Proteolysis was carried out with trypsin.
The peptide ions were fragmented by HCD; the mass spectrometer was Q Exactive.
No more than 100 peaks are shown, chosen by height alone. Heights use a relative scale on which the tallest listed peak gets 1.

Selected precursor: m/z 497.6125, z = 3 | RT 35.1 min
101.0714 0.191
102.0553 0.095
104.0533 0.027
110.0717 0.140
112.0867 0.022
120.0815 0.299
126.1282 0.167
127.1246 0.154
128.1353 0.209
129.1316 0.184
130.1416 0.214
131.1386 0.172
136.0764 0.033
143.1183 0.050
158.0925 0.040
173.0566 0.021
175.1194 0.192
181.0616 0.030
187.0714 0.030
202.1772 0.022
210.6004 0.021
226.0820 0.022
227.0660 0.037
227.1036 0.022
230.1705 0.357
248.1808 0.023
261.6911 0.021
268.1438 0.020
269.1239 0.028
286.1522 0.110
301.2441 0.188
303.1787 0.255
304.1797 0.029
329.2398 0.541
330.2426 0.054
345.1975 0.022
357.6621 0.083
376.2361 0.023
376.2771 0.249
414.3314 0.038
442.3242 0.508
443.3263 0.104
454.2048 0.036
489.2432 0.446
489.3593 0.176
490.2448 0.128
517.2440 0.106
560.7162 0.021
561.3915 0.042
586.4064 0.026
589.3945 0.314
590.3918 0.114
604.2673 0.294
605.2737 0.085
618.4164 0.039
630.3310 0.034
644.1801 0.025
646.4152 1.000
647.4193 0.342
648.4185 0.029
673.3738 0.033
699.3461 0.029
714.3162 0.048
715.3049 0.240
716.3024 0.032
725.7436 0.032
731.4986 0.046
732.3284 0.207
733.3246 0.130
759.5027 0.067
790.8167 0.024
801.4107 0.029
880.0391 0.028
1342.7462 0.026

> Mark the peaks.
175.1194 y1 +R | 303.1787 y2 +Q | 489.2432 y4 +GE | 604.2673 y5 +D | 732.3284 y6 +Q | 329.2398 b1 +(tmt)-V | 442.3242 b2 +I | 589.3945 b3 +F | 646.4152 b4 +G | 759.5027 b5 +I | 158.0925 y1-NH3 | 286.1522 y2-NH3 | 714.3162 y6-H2O | 715.3049 y6-NH3 | 357.6621 y6-H2O 2+ | 301.2441 a1 | 414.3314 a2 | 618.4164 a4 | 173.0566 int(DG) | 187.0714 int(GE) | 101.0714 Imm-Q | 102.0553 Imm-E | 112.0867 Imm-R-NH3 | 120.0815 Imm-F | 230.1705 tag ion | 126.1282 reporter | 127.1246 reporter | 128.1353 reporter | 129.1316 reporter | 130.1416 reporter | 131.1386 reporter | 304.1797 y2 iso1 | 330.2426 b1 iso1 | 443.3263 b2 iso1 | 490.2448 y4 iso1 | 605.2737 y5 iso1 | 647.4193 b4 iso1 | 648.4185 b4 iso2 | 716.3024 y6-NH3 iso1

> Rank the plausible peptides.
(tmt)-VIFGIQDGEQR
Confidence in the match: 0.99

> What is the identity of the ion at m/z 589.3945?
Identity of m/z 589.3945: b3 - the first 3 residues (VIF), charge 1+.